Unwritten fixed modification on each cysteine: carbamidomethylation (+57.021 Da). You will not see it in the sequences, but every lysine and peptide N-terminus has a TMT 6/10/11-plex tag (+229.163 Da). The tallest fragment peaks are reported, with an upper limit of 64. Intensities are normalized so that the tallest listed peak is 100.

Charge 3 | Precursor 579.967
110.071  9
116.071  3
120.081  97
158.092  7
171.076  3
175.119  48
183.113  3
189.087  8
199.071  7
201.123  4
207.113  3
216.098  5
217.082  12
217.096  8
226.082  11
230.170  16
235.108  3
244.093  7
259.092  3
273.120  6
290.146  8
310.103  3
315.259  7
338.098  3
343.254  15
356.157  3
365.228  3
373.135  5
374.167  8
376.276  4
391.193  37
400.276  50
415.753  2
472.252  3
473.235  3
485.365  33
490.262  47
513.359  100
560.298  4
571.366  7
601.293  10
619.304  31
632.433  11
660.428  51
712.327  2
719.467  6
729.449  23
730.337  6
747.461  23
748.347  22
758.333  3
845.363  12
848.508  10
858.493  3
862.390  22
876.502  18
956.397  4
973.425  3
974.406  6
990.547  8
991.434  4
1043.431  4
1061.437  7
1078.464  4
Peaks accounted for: y1 +R (175.119), y2 +D (290.146), y3 +T (391.193), y4 +V (490.262), y5 +E (619.304), y6 +E (748.347), y7 +N (862.390), y8 +E (991.434), y9 +S (1078.464), b1 +I (343.254), b2 +G (400.276), b3 +I (513.359), b4 +F (660.428), b5 +S (747.461), b6 +E (876.502), b7 +N (990.547), y1-NH3 (158.092), y2-NH3 (273.120), y3-NH3 (374.167), y4-H2O (472.252), y4-NH3 (473.235), y5-H2O (601.293), y6-H2O (730.337), y7-NH3 (845.363), y8-H2O (973.425), y8-NH3 (974.406), y9-NH3 (1061.437), b5-H2O (729.449), b6-H2O (858.493), a1 (315.259), a3 (485.365), a4 (632.433), a5 (719.467), a6 (848.508), internal VT-H2O (183.113), internal SE-CO (189.087), internal SE-H2O (199.071), internal VT (201.123), internal FS-CO (207.113), internal EN-CO (216.098), internal SE (217.082), internal FS-H2O (217.096), internal EN-H2O (226.082), internal FS (235.108), internal EN (244.093), internal EE (259.092), internal ENE (373.135), imm F (120.081), whole tag (230.170)
Assignment: IGIFSENEEVTDR
Confidence in the match: confident, 99%
Mods: only the fixed ones
Formula: C72[13C]4H121N18[15N]O27
Calculated mass: 1736.8784 Da
Intensity explained: 94%
Cleavages seen: 12 of 12
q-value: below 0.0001
From protein: Sarcoplasmic/endoplasmic reticulum calcium ATPase 1 (Atp2a1, Q8R429)
Order not fixed by the main ion series: none

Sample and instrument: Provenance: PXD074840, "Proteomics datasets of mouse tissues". The sample comes from Mus musculus. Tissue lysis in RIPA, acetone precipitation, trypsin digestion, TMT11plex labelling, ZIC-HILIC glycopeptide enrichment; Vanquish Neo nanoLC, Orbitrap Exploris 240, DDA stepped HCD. Experimental condition: strain: C57BL/6N; sex: male and female mixed in TMT set. The digest was prepared with trypsin. MS2 spectra: HCD, acquired on Orbitrap Exploris 240.